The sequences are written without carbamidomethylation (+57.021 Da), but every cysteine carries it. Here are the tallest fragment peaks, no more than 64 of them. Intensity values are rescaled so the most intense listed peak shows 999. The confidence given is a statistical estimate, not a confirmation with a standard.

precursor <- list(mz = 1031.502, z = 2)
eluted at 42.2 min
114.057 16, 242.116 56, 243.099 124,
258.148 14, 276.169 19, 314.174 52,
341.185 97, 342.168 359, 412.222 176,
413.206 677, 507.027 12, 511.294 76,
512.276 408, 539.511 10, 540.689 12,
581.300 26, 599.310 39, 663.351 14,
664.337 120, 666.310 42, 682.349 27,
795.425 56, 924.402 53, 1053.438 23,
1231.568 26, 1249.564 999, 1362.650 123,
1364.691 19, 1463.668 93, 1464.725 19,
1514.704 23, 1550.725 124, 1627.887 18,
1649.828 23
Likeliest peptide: [Carbamyl]-AQVAVSTLPVEEESSSETR, 90%
Modifications: carbamylation on the N-terminus
Molecular formula: C84H140N24O36
Intensity explained: 53%
Measured neutral mass: 2060.989 Da
Stretches of unproven order: A1-A4, P9-V10, S14-E17, T18-R19
Peak labels: y11 1249.564; b5 512.276; y14 1550.725; y12 1362.650; y13 1463.668; b8-H2O 795.425; y8 924.402; y6 666.310; b6 599.310; b7-H2O 682.349; b6-H2O 581.300; y11-H2O 1231.568; y9 1053.438; y15 1649.828; y2 276.169; internal AVS 258.148

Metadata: Origin (species): Homo sapiens. Peptides were produced with trypsin as the protease. Method used for fragmentation: HCD.